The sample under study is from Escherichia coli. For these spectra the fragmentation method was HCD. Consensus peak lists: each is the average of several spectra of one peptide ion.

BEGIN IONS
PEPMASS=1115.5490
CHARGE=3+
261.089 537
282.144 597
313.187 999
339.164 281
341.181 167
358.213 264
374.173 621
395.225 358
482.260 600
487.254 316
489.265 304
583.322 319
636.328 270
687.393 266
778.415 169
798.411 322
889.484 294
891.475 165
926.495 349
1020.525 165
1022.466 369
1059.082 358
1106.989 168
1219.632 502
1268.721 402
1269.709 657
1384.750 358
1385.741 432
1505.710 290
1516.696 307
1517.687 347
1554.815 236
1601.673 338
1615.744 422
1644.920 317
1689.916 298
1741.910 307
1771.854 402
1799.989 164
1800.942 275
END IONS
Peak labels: 687.393 (y7), 889.484 (y9), 1020.525 (y10), 1505.710 (y15)
Top candidate: MDAWLSGPNAN(+0.98)KIEVVIANNDAMAMGAVEALK 30% or MDAWLSGPN(+0.98)ANKIEVVIANNDAMAMGAVEALK 25%